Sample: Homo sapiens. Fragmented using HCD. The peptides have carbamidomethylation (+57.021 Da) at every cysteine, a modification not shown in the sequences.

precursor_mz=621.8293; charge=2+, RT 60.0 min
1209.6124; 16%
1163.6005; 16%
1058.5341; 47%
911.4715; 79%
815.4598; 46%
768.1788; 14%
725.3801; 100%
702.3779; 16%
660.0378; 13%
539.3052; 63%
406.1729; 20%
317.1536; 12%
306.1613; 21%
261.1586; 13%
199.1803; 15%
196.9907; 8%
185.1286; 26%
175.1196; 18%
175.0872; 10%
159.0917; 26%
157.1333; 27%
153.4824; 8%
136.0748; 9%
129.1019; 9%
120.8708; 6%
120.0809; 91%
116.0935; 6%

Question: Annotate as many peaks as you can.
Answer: y1 +R = 175.1196; y4 +NLH = 539.3052; y5 +W = 725.3801; y6 +W = 911.4715; y7 +F = 1058.5341; b2 +AL = 185.1286; a2 = 157.1333; internal LF = 261.1586; imm. F = 120.0809; imm. W = 159.0917

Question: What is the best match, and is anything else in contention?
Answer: ALFWWNLHR
Estimated confidence: very strong

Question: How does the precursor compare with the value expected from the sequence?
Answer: Theoretical m/z 621.8302; mass error -1.4 ppm.

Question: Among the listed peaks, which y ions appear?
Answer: y1, y4, y5, y6 and y7.

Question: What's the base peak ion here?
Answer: At m/z 725.3801: y5, corresponding to the last 5 residues (WNLHR), charge 1+.

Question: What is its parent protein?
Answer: Prolyl 4-hydroxylase subunit alpha-3 (P4HA3, Q7Z4N8), residues 492 to 500.